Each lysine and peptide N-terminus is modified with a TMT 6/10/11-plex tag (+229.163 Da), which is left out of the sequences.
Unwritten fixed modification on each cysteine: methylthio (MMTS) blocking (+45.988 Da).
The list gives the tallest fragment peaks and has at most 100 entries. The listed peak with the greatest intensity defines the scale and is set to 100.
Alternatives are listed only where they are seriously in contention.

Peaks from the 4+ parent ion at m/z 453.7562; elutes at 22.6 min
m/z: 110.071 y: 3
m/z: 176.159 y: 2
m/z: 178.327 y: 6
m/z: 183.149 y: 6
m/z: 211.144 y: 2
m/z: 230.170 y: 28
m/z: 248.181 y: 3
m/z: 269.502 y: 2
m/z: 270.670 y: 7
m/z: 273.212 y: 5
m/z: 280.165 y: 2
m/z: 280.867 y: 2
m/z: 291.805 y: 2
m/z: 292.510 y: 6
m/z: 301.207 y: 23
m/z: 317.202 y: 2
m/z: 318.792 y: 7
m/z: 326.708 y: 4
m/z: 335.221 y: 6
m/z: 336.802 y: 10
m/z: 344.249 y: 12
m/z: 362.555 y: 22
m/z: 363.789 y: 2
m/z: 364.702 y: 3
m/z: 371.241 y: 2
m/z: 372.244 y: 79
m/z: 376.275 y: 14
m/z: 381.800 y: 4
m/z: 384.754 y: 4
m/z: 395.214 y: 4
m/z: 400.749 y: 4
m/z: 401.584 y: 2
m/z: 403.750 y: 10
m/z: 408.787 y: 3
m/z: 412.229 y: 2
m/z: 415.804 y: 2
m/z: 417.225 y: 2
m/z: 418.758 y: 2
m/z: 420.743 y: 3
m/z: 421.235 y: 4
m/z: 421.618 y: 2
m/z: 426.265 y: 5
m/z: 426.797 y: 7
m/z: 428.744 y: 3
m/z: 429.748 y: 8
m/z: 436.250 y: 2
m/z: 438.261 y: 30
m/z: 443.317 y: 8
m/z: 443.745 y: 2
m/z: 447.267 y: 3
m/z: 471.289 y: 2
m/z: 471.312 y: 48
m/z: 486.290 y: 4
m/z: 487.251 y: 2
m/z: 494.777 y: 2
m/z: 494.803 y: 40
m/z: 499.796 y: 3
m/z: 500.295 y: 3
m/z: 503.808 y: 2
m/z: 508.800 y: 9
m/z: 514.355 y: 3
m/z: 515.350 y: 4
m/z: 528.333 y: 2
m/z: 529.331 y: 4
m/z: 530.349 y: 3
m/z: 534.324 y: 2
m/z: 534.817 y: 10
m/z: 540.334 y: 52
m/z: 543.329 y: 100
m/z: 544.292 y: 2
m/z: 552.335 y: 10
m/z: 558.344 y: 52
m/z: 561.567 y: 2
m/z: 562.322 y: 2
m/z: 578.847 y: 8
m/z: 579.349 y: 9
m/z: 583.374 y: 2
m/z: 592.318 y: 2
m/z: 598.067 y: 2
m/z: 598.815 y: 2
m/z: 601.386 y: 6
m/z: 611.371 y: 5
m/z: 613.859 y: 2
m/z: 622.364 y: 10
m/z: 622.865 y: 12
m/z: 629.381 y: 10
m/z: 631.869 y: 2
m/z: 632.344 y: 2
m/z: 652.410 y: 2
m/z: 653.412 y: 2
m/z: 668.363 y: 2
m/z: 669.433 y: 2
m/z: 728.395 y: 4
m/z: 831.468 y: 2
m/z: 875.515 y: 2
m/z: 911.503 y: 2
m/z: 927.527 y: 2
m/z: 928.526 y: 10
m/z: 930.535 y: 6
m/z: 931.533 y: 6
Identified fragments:
376.275 → y1
669.433 → y3
335.221 → y3++
403.750 → y4++
269.502 → y4+++
487.251 → y5++
592.318 → y7++
395.214 → y7+++
301.207 → b1
372.244 → b2
471.312 → b3
558.344 → b4
629.381 → b5
515.350 → y2-NH3
652.410 → y3-NH3
326.708 → y3-NH3++
875.515 → y5-H3PO4
438.261 → y5-H3PO4++
494.803 → y6-H3PO4++
543.329 → y7-H3PO4++
578.847 → y8-H3PO4++
622.364 → y9-H3PO4++
540.334 → b4-H2O
611.371 → b5-H2O
273.212 → a1
344.249 → a2
443.317 → a3
530.349 → a4
601.386 → a5
183.149 → int PL-CO
211.144 → int PL
110.071 → immonium H
230.170 → intact tag
579.349 → y8-H3PO4++ iso1
622.865 → y9-H3PO4++ iso1
Call: AAVSAPLS(ph)HHRK
Match confidence: 99%
Molecular formula: C71[13C]8H133N22[15N]2O22P
Intensity explained: 71%
Backbone bonds with an ion: 9 of 11
From protein: Histidine-rich calcium-binding protein (Hrc, Q9WVE4)
Protein positions: 588-599
Taxon: Mus musculus
Measured neutral mass: 1810.996 Da

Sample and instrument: Organism(s): Mus musculus. Sample details: strain: C57BL/6J; material: quadriceps muscle; extract: TiO2 phosphopeptide enrichment (acetyl-lysine flow-through); sex: male; mixed groups: young, aged, aged + Corylin, pooled reference. Digestion of the proteins employed trypsin. These spectra were measured on Orbitrap Fusion Lumos.